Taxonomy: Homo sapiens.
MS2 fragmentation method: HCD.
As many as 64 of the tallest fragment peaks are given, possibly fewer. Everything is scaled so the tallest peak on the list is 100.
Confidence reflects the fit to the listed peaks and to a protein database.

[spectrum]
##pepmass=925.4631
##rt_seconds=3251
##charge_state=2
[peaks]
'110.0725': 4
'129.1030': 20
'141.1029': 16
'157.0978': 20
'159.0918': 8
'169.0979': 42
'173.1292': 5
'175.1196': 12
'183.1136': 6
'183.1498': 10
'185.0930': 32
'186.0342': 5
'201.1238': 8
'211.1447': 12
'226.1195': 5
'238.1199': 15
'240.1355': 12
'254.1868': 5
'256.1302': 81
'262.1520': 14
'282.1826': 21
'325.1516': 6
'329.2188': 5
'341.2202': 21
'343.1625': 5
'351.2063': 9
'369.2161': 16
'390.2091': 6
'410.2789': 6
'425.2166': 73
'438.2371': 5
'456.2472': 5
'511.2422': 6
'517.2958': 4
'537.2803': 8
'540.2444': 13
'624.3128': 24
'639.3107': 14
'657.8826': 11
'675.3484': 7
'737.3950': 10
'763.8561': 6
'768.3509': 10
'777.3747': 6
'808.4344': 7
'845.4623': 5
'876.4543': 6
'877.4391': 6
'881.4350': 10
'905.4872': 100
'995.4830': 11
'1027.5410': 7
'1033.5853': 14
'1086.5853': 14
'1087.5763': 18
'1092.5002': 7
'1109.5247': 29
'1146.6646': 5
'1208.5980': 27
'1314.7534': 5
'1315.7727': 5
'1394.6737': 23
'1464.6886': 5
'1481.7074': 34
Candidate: SPAISWVNNLEVDSRY 99%
Modified residues: none
Calculated mass: 1848.9006 Da
Mass error: +6.0 ppm
Share of listed intensity explained: 61%
Bond coverage: 12 of 15
From protein: UDP-glucose:glycoprotein glucosyltransferase 1 (UGGT1, Q9NYU2)
Location: 455-470
Protein's organism: Homo sapiens
Observed mass: 1848.912 Da
Order not shown by the fragments: S1-P2, S14-Y16
Peak identities: y3 425.2166, y4 540.2444, y5 639.3107, y6 768.3509, y7 881.4350, y8 995.4830, y9 1109.5247, y10 1208.5980, y11 1394.6737, y12 1481.7074, b2 185.0930, b3 256.1302, b4 369.2161, b5 456.2472, y9-17 1092.5002, y12-17 1464.6886, b3-18 238.1199, b4-18 351.2063, b5-18 438.2371, b6-18 624.3128, a2 157.0978, a4 341.2202, internal PA-28 141.1029, internal PA 169.0979, internal IS-28 173.1292, internal IS-18 183.1136, internal IS 201.1238, internal PAI 282.1826, imm W 159.0918